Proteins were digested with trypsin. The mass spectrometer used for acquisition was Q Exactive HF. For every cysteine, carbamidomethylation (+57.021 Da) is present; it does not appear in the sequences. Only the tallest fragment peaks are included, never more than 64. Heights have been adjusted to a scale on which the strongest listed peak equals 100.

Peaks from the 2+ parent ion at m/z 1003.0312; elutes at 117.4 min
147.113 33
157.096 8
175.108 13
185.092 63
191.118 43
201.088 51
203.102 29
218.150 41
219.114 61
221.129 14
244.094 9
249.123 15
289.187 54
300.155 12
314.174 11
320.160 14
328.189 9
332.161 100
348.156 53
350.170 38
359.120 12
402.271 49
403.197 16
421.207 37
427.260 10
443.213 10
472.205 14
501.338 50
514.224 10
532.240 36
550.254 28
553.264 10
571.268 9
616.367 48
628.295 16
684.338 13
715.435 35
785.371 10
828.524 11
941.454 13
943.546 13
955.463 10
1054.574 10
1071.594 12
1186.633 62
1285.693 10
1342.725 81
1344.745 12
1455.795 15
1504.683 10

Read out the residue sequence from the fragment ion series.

The precursor has m/z 1003.0312 and charge 2+, which gives a neutral mass of 2004.048 Da.

y-ion series, C-terminus onward, starting at 19.018 (water plus a proton):
y1 147.113: +128.095 = K
y2 218.150: +71.037 = A
y3 289.187: +71.037 = A
y4 402.271: +113.084 = L/I
y5 501.338: +99.067 = V
y6 616.367: +115.029 = D
y7 715.435: +99.068 = V
y8 828.524: +113.089 = L/I
y9 943.546: +115.022 = D
y10 1071.594: +128.048 = Q
y11 1186.633: +115.039 = D
y12 1285.693: +99.060 = V
y13 1342.725: +57.032 = G
y14 1455.795: +113.070 = L/I
How far from the last y ion to MH+? 549.26 = an unresolved gap

b ions, from the N-terminus, starting at a proton (1.007):
b2 203.102: +202.095 = possibly A + M, or T + T (order not shown)
b3 350.170: +147.068 = F
b4 421.207: +71.037 = A
b5 550.254: +129.047 = E

What the steps support is [202.095]FAELGVDQDLVDVLAAK; they leave the rest open. Mass does not tell L from I, so L stands for either.

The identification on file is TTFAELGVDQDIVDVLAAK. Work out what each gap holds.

202.095 Da is TT, whose residues add up to 202.095.
Total: 2004.042 Da calculated, 2004.048 Da from the precursor.

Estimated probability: 99%
Annotated peaks: y1 = 147.113 | int. GV = 157.096 | a2 = 175.108 | b2-18 = 185.092 | int. FA-28 = 191.118 | int. AE = 201.088 | b2 = 203.102 | y2 = 218.150 | int. FA = 219.114 | int. TF-28 = 221.129 | int. DQ = 244.094 | int. TF = 249.123 | y3 = 289.187 | int. ELG = 300.155 | int. AEL = 314.174 | int. TFA = 320.160 | int. DIV = 328.189 | b3-18 = 332.161 | int. FAE = 348.156 | b3 = 350.170 | int. DQD = 359.120 | y4 = 402.271 | b4-18 = 403.197 | b4 = 421.207 | int. DIVD = 443.213 | int. DQDI = 472.205 | y5 = 501.338 | b5-18 = 532.240 | b5 = 550.254 | y6 = 616.367 | y7 = 715.435 | y8 = 828.524 | y9 = 943.546 | y10-17 = 1054.574 | y10 = 1071.594 | y11 = 1186.633 | y12 = 1285.693 | y13 = 1342.725 | y14 = 1455.795